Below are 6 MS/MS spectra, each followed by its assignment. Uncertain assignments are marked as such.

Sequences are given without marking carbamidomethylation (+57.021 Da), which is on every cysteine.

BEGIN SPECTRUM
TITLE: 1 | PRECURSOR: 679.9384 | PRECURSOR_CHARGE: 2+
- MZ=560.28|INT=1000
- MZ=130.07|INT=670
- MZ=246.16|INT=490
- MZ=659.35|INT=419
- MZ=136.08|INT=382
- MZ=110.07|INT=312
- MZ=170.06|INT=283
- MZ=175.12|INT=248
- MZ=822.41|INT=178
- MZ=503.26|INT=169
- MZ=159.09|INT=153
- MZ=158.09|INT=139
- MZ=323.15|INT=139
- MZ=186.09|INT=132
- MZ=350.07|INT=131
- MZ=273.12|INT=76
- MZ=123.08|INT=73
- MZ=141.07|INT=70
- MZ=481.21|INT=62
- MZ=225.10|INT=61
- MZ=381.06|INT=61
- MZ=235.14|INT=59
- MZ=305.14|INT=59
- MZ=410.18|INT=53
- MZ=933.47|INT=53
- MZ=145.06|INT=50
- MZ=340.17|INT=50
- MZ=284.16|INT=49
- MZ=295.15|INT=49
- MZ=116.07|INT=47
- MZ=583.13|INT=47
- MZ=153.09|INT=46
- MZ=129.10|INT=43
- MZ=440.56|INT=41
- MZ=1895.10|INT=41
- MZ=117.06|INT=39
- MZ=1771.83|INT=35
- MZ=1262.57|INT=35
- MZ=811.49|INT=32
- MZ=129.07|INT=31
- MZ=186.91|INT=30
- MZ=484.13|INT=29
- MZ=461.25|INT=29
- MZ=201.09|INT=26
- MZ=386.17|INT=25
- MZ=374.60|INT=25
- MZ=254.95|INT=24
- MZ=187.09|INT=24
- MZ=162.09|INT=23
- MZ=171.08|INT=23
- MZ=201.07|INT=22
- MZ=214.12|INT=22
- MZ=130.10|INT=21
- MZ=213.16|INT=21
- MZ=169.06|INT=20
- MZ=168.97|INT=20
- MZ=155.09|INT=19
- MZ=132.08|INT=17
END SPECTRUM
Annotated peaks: -
Rank 1: no reliable match
Precursor neutral mass: 1357.862 Da

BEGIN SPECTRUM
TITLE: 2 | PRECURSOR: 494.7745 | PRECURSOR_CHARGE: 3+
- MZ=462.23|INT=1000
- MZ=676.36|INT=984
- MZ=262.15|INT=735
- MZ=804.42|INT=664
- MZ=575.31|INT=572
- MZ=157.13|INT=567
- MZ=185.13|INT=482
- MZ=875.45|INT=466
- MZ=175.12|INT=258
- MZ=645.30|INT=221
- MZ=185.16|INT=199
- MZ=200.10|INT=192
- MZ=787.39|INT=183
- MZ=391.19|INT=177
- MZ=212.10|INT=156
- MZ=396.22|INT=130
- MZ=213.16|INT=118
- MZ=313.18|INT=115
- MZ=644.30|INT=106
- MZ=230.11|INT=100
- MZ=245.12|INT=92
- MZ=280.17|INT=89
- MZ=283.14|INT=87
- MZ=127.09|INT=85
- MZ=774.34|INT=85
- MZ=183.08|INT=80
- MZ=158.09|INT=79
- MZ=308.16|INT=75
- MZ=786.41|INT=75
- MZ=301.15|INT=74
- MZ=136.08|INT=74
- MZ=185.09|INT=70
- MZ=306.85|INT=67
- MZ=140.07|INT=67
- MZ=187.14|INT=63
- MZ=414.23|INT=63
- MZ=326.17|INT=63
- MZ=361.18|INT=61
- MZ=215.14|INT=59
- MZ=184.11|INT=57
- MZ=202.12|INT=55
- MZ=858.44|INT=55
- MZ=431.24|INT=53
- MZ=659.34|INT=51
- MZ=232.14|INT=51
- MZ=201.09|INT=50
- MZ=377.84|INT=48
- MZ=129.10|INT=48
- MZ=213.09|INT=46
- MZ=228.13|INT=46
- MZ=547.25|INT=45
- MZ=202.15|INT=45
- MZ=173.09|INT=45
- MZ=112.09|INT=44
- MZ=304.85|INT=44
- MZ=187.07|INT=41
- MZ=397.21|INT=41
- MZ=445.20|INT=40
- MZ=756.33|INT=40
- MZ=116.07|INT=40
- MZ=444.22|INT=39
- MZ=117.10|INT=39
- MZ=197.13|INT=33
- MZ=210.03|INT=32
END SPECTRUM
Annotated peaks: -
Rank 1: no peptide assigned
Precursor neutral mass: 1481.302 Da

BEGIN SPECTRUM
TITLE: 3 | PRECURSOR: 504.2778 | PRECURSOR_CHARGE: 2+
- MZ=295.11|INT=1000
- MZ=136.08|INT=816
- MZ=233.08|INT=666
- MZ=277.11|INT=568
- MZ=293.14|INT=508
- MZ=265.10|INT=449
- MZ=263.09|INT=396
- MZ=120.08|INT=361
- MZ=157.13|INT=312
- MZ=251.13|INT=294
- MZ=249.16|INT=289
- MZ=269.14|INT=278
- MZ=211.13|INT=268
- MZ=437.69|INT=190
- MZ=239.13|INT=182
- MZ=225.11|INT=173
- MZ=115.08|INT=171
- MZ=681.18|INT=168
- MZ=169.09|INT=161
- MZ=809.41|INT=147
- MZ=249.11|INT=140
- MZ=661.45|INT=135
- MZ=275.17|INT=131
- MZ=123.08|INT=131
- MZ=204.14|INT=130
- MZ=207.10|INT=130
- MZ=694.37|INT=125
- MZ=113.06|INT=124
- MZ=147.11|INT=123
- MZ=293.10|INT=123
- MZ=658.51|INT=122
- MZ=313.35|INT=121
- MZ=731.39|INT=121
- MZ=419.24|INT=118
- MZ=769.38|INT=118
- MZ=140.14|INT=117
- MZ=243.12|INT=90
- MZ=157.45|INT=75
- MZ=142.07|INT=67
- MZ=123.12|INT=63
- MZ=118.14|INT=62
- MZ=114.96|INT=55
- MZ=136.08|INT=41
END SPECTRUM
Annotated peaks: 136.08 [imm Y] | 147.11 [y1] | 204.14 [y2] | 249.16 [a2] | 275.17 [y3] | 731.39 [y7]
Rank 1: LYDDILAGK (0.35)
Precursor neutral mass: 1006.541 Da

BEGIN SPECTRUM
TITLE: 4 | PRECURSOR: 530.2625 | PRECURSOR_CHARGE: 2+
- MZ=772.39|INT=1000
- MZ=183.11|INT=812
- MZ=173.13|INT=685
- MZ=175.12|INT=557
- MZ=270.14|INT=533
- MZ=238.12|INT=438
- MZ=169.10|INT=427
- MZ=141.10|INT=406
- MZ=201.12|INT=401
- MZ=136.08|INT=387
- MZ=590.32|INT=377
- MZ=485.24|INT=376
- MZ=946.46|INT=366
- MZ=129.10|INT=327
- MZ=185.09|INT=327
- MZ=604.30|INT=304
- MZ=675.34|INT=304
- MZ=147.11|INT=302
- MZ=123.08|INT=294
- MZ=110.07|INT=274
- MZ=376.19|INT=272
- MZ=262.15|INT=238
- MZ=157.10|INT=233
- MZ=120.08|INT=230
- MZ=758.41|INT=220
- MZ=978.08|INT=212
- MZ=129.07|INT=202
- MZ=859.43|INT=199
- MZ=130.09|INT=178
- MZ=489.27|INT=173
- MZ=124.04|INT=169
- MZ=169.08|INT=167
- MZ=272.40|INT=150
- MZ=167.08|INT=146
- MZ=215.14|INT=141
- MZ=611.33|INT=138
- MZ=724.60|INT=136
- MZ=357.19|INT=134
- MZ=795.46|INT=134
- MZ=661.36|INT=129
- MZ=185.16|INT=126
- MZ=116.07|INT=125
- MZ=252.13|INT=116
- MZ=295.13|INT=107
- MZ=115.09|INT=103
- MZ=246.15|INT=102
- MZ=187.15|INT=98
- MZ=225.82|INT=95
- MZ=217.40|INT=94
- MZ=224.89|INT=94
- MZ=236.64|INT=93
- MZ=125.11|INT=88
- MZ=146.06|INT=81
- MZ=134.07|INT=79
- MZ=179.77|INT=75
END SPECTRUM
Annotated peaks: -
Rank 1: no reliable match
Precursor neutral mass: 1058.510 Da

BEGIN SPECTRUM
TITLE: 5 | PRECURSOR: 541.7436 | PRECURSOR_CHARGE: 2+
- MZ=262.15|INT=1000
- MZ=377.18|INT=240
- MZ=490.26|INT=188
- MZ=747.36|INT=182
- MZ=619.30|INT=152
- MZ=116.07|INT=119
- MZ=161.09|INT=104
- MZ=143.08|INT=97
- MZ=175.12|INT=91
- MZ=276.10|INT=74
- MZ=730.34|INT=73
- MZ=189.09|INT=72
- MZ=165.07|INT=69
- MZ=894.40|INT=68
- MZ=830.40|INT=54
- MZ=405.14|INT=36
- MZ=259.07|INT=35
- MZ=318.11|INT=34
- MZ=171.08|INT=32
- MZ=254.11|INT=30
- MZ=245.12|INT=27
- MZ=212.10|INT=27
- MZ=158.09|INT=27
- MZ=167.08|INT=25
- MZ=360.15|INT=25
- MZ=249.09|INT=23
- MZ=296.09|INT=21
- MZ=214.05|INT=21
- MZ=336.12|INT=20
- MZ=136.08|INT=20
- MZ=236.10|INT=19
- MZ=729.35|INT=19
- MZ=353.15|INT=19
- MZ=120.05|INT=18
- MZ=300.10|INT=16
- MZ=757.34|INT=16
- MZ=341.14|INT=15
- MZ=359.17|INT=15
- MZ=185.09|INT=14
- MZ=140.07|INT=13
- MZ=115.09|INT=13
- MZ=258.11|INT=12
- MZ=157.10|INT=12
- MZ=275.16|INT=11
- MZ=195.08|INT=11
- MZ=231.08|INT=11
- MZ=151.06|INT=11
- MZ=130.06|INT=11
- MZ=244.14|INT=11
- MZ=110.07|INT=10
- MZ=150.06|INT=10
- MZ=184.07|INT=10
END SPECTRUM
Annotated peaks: -
Rank 1: no reliable match
Precursor neutral mass: 1081.473 Da

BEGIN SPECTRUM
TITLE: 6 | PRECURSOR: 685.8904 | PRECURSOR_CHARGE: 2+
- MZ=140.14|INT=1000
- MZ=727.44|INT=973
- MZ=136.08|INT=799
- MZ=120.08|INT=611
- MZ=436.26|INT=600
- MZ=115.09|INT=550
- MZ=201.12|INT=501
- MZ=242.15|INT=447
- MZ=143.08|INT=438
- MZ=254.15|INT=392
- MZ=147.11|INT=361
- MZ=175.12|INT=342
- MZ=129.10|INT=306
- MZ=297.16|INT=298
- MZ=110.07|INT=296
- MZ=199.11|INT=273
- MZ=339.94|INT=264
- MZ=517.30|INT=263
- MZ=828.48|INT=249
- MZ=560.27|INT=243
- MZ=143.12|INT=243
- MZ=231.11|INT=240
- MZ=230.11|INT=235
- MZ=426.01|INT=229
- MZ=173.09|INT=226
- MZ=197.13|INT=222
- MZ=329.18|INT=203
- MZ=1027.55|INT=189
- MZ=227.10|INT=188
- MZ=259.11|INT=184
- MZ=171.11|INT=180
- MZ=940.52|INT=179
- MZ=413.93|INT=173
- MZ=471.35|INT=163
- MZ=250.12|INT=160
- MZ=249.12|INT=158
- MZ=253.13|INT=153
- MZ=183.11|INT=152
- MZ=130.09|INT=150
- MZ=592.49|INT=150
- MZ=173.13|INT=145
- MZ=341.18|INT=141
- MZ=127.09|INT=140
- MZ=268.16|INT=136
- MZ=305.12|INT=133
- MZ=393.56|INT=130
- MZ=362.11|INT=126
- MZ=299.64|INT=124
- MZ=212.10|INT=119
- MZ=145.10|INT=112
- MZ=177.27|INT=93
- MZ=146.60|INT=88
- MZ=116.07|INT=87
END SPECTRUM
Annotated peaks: -
Rank 1: no reliable match
Precursor neutral mass: 1369.766 Da

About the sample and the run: Sample from Synechococcus elongatus PCC 7942 = FACHB-805. Proteolysis: trypsin. Spectrometer: Q Exactive. The peak lists were processed by MaxQuant, which moves fragments of known charge to their 1+ m/z.